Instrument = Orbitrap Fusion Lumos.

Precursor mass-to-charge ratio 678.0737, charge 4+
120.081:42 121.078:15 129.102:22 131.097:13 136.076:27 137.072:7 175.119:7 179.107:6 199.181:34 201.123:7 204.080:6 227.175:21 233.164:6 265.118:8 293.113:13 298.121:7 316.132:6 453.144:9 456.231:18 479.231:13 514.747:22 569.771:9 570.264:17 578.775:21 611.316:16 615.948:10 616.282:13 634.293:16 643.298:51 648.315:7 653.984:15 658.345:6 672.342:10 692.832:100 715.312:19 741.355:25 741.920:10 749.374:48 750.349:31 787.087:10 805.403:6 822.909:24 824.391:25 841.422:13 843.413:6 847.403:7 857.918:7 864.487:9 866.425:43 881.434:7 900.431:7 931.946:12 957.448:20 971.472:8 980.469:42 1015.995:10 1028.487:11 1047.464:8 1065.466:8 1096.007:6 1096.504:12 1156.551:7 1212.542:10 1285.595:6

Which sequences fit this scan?
LLYEC[+57.0215]APMSFIVEQAGGKGSDGHSR
Chance of being right: 0.99

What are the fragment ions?
m/z 120.08: immonium F
m/z 136.08: immonium Y
m/z 175.12: y1
m/z 199.18: a2
m/z 227.18: b2
m/z 265.12: int YE-CO
m/z 293.11: int YE
m/z 298.12: int PMS-H2O
m/z 316.13: int PMS
m/z 453.14: int YEC[+57.0215]
m/z 456.23: y4
m/z 479.23: y10^2+
m/z 514.75: y11^2+
m/z 569.77: y12-H2O^2+
m/z 570.26: y12-NH3^2+
m/z 578.78: y12^2+
m/z 634.29: y13-H2O^2+
m/z 643.30: y13^2+
m/z 653.98: y19^3+
m/z 692.83: y14^2+
m/z 715.31: y7
m/z 749.37: y15^2+
m/z 750.35: b6
m/z 822.91: y16^2+
m/z 843.41: y8
m/z 847.40: b7
m/z 857.92: y17-NH3^2+
m/z 866.43: y17^2+
m/z 900.43: y9
m/z 931.95: y18^2+
m/z 957.45: y10
m/z 971.47: y19-H2O^2+
m/z 980.47: y19^2+
m/z 1016.00: y20^2+
m/z 1028.49: y11
m/z 1047.46: b9-H2O
m/z 1065.47: b9
m/z 1096.01: y21^2+
m/z 1096.50: y21^2+ isotope
m/z 1156.55: y12
m/z 1212.54: b10
m/z 1285.60: y13

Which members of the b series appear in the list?
b2, b6, b7, b9 and b10.

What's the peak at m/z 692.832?
The signal at m/z 692.832 is annotated y14^2+: the last 14 residues (VEQAGGKGSDGHSR), charge 2+.

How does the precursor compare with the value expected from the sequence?
m/z (calc) = 678.0744; error = -1.1 ppm.

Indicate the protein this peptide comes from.
Fructose-1,6-bisphosphatase 1, chloroplastic (CFBP1, P25851), residues 362 to 386.